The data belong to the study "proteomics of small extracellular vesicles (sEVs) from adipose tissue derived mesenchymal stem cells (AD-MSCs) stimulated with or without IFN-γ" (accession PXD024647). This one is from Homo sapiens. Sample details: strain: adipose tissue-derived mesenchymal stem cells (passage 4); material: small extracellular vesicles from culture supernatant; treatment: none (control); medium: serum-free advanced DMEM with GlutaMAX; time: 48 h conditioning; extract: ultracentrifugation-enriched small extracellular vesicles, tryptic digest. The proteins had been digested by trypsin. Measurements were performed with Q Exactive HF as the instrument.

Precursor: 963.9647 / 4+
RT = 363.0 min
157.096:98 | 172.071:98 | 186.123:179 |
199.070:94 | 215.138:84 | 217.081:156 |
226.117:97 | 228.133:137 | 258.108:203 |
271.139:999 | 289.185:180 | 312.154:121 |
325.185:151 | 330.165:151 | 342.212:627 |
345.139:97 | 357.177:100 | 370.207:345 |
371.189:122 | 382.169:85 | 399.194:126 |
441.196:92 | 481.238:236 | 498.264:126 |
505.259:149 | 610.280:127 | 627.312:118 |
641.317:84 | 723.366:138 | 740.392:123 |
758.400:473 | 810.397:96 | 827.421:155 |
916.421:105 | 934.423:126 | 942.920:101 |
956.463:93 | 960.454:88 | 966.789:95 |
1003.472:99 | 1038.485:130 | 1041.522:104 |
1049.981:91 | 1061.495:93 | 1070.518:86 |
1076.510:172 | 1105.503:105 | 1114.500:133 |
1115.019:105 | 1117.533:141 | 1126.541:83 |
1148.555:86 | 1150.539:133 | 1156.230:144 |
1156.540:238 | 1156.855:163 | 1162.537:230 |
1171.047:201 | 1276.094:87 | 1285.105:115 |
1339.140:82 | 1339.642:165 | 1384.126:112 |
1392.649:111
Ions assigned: b2 = 157.096; GN internal = 172.071; SE-H2O internal = 199.070; TL internal = 215.138; SE internal = 217.081; VQ internal = 228.133; QE internal = 258.108; b3 = 271.139; y3 = 289.185; ELS-H2O internal = 312.154; ELS internal = 330.165; a4 = 342.212; SEQ internal = 345.139; VQE internal = 357.177; b4 = 370.207; QEL internal = 371.189; GNVQ internal = 399.194; b5-NH3 = 481.238; b5 = 498.264; y5 = 505.259; b6-NH3 = 610.280; b6 = 627.312; b7-NH3 = 723.366; b7 = 740.392; b8-NH3 = 810.397; b8 = 827.421; y9-H2O = 916.421; y9 = 934.423; y17²⁺ = 942.920; b9 = 956.463; y28³⁺ = 1038.485; y19²⁺ = 1049.981; y20-H2O²⁺ = 1105.503; y20²⁺ = 1114.500; y11 = 1148.555; b31³⁺ = 1150.539; y21-NH3²⁺ = 1162.537; y21²⁺ = 1171.047; y23-NH3²⁺ = 1276.094; y25-NH3²⁺ = 1384.126; y25²⁺ = 1392.649
Rank 1: VGNVQELSELSEQVLETLHDAM(+15.99)HETLC(+57.02)P(+15.99)GVTDAAK
Reliability: 55%
Other possibilities: nothing close
Precursor neutral mass: 3851.830 Da